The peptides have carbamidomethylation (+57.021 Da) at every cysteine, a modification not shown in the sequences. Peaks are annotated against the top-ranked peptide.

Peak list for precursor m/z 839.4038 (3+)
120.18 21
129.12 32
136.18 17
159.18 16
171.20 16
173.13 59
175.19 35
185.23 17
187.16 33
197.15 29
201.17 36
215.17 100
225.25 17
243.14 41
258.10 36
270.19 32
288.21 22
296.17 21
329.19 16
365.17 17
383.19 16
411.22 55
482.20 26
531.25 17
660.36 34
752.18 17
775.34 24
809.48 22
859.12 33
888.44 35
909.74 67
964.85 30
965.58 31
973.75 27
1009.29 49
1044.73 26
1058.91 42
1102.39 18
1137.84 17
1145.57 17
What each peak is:
175.19  y1
215.17  a2
243.14  b2
296.17  b3-H2O
411.22  b4-H2O
482.20  b5-H2O
531.25  y4
660.36  y5
752.18  y12²⁺
775.34  y6
809.48  y13²⁺
859.12  y14²⁺
888.44  y7
909.74  y15²⁺
973.75  y16²⁺
1009.29  y17²⁺
1044.73  y18²⁺
1102.39  y19²⁺
1137.84  y20²⁺
1145.57  y9
Proposed peptide: ELADAAQTVDDLEEKLDELQDR
Assignment confidence: near certain
Share of listed intensity explained: 56% | Bond coverage: 15 of 21 | Neutral mass: 2515.190 Da

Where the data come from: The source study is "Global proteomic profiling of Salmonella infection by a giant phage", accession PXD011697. Digestion of the proteins employed trypsin. The mass spectrometer used for acquisition was Orbitrap Fusion Lumos. Fragments were measured at unit resolution, so match them within 0.5 m/z.